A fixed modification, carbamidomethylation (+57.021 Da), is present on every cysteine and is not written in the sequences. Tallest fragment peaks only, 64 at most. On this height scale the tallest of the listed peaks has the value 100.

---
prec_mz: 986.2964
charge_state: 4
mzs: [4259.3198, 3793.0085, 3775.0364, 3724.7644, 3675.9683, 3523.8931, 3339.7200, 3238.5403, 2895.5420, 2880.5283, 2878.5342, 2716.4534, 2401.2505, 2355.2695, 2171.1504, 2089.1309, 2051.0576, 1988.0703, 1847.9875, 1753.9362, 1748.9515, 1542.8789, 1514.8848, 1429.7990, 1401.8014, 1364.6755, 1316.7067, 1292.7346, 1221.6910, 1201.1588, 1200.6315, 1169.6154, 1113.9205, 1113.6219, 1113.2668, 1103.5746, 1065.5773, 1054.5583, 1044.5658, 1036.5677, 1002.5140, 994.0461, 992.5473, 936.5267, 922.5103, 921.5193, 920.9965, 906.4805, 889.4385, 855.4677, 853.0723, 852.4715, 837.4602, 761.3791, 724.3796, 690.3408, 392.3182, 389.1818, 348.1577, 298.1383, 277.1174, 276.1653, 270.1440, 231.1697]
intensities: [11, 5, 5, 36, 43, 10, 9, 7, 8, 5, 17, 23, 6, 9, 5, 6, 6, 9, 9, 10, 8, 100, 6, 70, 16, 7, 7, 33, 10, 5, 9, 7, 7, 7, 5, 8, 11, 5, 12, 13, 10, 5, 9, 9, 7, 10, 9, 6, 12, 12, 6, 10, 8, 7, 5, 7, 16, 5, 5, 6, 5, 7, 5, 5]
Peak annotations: y_2 at 231.1697, internal-TPA at 270.1440, internal-EF at 277.1174, internal-PAE at 298.1383, b_6 at 724.3796, b_7 at 837.4602, b_8 at 936.5267, b_18²⁺ at 994.0461, b_19²⁺ at 1044.5658, b_31³⁺ at 1113.2668, y_23²⁺ at 1200.6315, b_11 at 1221.6910, b_12 at 1292.7346, b_25-H2O²⁺ at 1316.7067, a_13 at 1401.8014, b_13 at 1429.7990, a_14 at 1514.8848, b_14 at 1542.8789, b_33-NH3²⁺ at 1753.9362, b_35-NH3²⁺ at 1847.9875, b_22 at 2355.2695, b_27 at 2878.5342, b_33 at 3523.8931, b_36-H2O at 3793.0085
Plausible peptides:
  LLSHCLLVTLAAHLPAEFTPAVHASLDKFLASVSTVL (0.90)
Monoisotopic mass: 3941.1489 Da | Mass error: +1.9 ppm | Matched intensity: 49% | Bonds covered: 14 of 36 | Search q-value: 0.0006 | Protein's organism: Homo sapiens | Measured neutral mass: 3941.156 Da | Peptide ends: one end was not made by the enzyme

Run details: The sample derives from Homo sapiens. Experimental condition: material: kidney glomeruli (laser-microdissected, FFPE biopsy); clinical group: control (time zero kidney transplant). The digesting enzyme was trypsin. The spectra were recorded on Q Exactive.